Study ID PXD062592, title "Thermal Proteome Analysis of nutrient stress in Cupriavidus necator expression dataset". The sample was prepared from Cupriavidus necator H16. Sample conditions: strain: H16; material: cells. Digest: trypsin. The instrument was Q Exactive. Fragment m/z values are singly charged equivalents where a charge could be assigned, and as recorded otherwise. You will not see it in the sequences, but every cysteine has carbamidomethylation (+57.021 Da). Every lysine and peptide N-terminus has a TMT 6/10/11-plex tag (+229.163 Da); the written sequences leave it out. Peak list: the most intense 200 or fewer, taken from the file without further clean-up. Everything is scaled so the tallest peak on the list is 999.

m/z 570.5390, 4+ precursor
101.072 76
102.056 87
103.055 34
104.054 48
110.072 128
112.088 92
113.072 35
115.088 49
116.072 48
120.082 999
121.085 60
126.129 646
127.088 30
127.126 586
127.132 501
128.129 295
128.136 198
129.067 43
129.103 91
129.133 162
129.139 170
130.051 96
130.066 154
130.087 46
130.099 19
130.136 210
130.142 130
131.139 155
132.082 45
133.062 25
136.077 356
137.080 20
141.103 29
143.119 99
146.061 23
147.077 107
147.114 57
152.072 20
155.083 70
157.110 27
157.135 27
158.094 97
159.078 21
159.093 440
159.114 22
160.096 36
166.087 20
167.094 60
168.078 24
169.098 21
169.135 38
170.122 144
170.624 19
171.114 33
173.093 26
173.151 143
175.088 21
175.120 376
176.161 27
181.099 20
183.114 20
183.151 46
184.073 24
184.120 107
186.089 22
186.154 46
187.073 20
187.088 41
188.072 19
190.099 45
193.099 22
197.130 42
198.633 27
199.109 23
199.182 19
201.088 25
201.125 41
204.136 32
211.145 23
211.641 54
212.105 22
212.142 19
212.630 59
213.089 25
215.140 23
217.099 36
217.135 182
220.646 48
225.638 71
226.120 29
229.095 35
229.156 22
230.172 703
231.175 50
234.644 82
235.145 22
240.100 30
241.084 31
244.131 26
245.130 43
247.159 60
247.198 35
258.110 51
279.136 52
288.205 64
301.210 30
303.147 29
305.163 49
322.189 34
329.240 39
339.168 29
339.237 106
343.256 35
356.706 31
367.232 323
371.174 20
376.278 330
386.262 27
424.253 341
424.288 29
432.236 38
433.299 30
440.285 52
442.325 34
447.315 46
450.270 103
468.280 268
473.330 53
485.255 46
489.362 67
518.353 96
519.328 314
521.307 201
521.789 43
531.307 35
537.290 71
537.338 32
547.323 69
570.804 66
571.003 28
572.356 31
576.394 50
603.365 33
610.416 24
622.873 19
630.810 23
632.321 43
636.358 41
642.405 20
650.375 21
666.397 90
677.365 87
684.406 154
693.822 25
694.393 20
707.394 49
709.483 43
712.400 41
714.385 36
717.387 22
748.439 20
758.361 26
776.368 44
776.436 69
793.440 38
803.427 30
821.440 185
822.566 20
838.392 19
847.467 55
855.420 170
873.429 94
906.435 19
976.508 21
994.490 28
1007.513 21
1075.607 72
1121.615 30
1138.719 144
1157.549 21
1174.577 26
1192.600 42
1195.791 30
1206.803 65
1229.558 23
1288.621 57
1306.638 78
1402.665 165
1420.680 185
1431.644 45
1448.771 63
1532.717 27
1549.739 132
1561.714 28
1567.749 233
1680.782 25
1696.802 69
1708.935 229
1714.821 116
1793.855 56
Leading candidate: HTPFFNNYRP[Oxidation]QFYFR
Confidence: 70%
Fragment ions: 120.082 F immonium, 230.172 tag ion, 126.129 tag reporter, 127.126 tag reporter, 127.132 tag reporter, 175.120 y1, 136.077 Y immonium, 367.232 b1, 128.129 tag reporter, 468.280 b2, 1567.749 y11, 130.136 tag reporter, 128.136 tag reporter, 1420.680 y10, 129.139 tag reporter, 129.133 tag reporter, 131.139 tag reporter, 684.406 a4, 130.142 tag reporter, 110.072 H immonium, 1714.821 y12, 184.120 b1 2+, 339.237 a1, 450.270 b2-H2O, 158.094 y1-NH3, 873.429 y6, 112.088 R-NH3 immonium, 234.644 b2 2+, 1306.638 y9, 101.072 Q immonium, 225.638 b2-H2O 2+, 547.323 b3-H2O, 121.085 F immonium 13C, 440.285 a2, 231.175 tag ion 13C, 305.163 y2-NH3, 485.255 y3, 632.321 y4, 1192.600 y8, 712.400 b4, 322.189 y2, 537.338 a3, 356.706 b4 2+, 157.110 y1-H2O, 235.145 b2 2+ 13C, 137.080 Y immonium 13C, 694.393 b4-H2O, 906.435 y13 2+